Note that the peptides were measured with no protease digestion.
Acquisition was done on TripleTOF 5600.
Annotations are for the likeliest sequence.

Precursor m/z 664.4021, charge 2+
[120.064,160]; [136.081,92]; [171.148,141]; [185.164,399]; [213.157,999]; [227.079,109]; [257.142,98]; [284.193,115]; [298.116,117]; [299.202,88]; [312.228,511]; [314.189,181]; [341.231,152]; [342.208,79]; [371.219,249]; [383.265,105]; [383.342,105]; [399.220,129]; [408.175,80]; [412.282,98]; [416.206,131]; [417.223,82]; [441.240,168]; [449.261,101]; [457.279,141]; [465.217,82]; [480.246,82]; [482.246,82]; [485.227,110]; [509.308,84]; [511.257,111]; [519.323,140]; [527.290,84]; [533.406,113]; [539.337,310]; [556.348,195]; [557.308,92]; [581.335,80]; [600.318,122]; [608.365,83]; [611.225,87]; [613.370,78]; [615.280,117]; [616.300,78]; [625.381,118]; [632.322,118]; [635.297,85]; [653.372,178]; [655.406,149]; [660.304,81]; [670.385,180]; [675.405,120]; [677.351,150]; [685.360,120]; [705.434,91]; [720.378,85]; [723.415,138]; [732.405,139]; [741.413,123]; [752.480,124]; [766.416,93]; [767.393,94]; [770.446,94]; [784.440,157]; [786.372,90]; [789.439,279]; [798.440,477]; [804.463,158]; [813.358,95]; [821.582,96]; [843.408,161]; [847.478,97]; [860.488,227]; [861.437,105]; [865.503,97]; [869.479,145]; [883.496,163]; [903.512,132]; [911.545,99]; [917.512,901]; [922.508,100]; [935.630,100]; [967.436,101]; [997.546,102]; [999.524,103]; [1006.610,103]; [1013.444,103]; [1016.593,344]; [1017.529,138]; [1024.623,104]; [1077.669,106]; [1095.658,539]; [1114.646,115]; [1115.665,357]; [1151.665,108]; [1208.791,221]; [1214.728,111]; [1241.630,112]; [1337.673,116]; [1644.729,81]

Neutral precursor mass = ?
That works out to 1326.790 Da: (m/z − 1.00728) × 2.

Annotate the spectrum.
120.064,y1 +T
519.323,y5
675.405,y7 +VG
789.439,y9 +GG
860.488,y10 +A
917.512,y11 +G
1016.593,y12 +V
1115.665,y13 +V
1214.728,y14 +V
213.157,b2 +LV
312.228,b3 +V
752.480,b9
1024.623,b12 +GKS
1095.658,b13 +A
1006.610,b12-H2O
539.337,b13-H2O++
185.164,a2
655.406,precursor-H2O++

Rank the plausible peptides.
LVVVGAGGVGKSALT
Estimated confidence: 0.99
Also possible: n/a

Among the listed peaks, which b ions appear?
b2, b3, b9, b12 and b13.

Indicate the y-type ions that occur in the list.
y1, y5, y7, y9, y10, y11, y12, y13 and y14.